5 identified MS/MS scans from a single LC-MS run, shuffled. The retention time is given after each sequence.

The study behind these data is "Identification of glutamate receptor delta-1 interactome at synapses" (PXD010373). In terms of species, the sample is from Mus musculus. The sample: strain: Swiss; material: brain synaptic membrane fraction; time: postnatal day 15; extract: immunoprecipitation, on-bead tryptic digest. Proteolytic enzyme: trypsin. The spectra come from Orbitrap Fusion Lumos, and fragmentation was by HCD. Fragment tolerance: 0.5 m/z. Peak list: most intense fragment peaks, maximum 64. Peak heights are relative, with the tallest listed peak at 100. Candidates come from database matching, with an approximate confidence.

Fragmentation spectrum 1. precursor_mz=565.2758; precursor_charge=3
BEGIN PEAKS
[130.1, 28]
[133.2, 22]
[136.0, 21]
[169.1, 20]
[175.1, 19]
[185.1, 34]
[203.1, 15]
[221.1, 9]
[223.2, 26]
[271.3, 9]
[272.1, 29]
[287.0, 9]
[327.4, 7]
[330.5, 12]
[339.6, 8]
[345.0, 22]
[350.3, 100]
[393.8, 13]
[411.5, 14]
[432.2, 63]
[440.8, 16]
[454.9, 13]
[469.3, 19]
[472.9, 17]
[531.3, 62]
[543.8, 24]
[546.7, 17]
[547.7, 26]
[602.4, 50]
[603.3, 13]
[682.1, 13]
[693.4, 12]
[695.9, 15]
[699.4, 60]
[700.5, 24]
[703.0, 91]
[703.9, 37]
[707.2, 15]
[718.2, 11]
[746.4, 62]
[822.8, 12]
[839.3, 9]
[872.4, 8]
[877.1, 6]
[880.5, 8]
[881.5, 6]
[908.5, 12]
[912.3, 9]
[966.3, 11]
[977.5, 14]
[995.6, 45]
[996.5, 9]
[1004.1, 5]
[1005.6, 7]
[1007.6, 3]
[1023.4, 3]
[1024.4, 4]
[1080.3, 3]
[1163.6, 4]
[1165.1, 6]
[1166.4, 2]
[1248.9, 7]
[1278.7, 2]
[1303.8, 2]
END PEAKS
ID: DSSPSRDYSPAVSGLR
Posterior probability: 99%
Other candidates: none
Interpreted peaks: y1+ (175.1), y4+ (432.2), y5+ (531.3), y6+ (602.4), y7+ (699.4), y7++ (350.3), y8++ (393.8), y13++ (703.0), y13+++ (469.3), y14++ (746.4), b2+ (203.1), b8+ (908.5), b8++ (454.9), b9+ (995.6), b10++ (546.7), b11+ (1163.6), b2-H2O+ (185.1), b3-H2O+ (272.1), imm Y (136.0), y6+ isotope (603.3), y7+ isotope (700.5), b9+ isotope (996.5)
Eluted at 33.7 min

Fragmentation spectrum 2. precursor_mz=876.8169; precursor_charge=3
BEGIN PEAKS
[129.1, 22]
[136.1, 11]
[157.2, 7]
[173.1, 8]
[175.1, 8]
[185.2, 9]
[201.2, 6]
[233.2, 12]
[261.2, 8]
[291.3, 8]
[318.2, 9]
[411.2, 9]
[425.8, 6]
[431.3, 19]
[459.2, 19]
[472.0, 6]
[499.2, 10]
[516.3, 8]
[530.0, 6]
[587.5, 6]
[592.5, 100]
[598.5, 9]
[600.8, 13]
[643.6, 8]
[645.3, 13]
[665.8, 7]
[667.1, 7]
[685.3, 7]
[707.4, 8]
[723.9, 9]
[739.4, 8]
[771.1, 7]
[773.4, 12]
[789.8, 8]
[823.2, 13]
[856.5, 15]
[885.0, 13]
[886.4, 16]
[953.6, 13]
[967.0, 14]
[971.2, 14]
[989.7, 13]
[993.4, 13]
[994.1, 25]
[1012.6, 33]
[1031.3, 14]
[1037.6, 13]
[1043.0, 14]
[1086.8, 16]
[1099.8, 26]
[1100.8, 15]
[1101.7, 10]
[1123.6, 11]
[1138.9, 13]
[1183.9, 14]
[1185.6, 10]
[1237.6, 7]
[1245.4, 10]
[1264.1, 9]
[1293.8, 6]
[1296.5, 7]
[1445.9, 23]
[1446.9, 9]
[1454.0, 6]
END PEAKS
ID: LFGLLVKDIEAMDPSILKGEPASGK
Posterior probability: 98%
Other candidates: none
Interpreted peaks: y3+ (291.3), y5+ (459.2), y7+ (645.3), y8+ (773.4), y11+ (1086.8), y12+ (1183.9), y12++ (592.5), y20++ (1043.0), y21++ (1099.8), b2+ (261.2), b3+ (318.2), b4+ (431.3), b6+ (643.6), b11++ (600.8), b12++ (665.8), b13+ (1445.9), y1-H2O+ (129.1), a2+ (233.2), a5+ (516.3), y9+ or b8+ (886.4), b13+ isotope (1446.9)
Eluted at 89.4 min

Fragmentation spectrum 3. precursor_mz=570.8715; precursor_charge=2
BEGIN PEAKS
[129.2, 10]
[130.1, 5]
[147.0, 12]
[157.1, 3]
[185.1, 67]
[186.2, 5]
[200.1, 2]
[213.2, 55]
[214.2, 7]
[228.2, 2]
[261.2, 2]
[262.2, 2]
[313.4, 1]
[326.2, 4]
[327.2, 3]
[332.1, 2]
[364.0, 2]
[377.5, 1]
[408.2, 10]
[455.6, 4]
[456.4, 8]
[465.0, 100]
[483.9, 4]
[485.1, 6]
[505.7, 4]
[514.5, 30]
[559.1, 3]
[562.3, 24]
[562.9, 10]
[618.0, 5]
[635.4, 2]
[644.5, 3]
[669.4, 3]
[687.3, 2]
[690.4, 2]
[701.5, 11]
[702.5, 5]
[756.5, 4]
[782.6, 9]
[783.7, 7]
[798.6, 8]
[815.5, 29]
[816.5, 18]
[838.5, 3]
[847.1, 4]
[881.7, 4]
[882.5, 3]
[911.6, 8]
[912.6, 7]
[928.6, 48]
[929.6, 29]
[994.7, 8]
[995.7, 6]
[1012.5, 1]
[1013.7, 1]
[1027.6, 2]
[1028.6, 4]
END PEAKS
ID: VILKPKSLDK
Posterior probability: 98%
Other candidates: none
Interpreted peaks: y1+ (147.0), y7+ (815.5), y7++ (408.2), y8+ (928.6), y8++ (465.0), b2+ (213.2), b3+ (326.2), b9+ (994.7), y1-H2O+ (129.2), y6-H2O+ (669.4), y7-NH3+ (798.6), y8-NH3+ (911.6), a2+ (185.1), y7+ isotope (816.5), y8+ isotope (929.6), b9+ isotope (995.7)
Eluted at 39.1 min

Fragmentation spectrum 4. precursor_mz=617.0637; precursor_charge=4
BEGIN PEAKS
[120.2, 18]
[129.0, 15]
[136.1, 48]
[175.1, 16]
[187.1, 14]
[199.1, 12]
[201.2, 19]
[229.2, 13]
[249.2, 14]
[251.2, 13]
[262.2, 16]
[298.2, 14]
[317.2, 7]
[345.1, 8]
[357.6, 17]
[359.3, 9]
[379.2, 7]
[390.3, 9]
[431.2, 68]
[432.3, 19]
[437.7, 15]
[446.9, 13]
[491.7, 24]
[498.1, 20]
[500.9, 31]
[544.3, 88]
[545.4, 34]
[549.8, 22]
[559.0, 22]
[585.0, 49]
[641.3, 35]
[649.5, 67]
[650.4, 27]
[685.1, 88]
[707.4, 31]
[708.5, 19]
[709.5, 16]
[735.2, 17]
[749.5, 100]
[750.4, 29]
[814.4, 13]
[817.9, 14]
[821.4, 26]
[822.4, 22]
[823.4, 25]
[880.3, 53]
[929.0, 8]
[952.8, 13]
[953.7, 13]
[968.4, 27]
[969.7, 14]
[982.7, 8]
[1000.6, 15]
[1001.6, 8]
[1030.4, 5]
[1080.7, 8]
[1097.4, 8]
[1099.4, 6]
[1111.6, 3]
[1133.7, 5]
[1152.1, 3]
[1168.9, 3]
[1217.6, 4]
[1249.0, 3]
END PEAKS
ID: LHQQHVGLSPAEAEFNYLNAAR
Posterior probability: 99%
Other candidates: none
Interpreted peaks: y1+ (175.1), y3+ (317.2), y4+ (431.2), y5+ (544.3), y6+ (707.4), y7+ (821.4), y8+ (968.4), b2+ (251.2), b3+ (379.2), b9+ (1000.6), b9++ (500.9), b11++ (585.0), b14++ (749.5), b15++ (823.4), b16++ (880.3), y2-NH3+ (229.2), b10++ or y9++ (549.8), y11++ or b12++ (649.5), b13++ or y12++ (685.1), b15-NH3++ or b15-H2O++ (814.4), imm F (120.2), imm Y (136.1), y4+ isotope (432.3), y5+ isotope (545.4), y6+ isotope (708.5), b9+ isotope (1001.6)
Eluted at 50.5 min

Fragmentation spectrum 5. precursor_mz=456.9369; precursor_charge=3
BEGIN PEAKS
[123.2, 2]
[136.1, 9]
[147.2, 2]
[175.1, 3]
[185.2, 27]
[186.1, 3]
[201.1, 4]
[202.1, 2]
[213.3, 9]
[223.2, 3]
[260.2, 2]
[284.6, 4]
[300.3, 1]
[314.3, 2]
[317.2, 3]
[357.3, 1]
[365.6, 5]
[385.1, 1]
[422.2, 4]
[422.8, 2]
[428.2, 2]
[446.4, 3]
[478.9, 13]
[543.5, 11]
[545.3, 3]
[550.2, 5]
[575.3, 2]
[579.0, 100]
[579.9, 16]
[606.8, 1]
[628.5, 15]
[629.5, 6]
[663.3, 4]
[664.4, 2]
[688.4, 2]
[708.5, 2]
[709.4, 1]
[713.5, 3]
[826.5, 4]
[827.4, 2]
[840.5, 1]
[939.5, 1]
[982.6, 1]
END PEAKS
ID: LVAELLGRAEAAR
Posterior probability: 99%
Other candidates: none
Interpreted peaks: y1+ (175.1), y3+ (317.2), y4+ (446.4), y7++ (365.6), y8++ (422.2), y9++ (478.9), y10++ (543.5), y11++ (579.0), y12++ (628.5), b2+ (213.3), y4-H2O+ (428.2), y7-NH3+ (713.5), a2+ (185.2)
Eluted at 48.9 min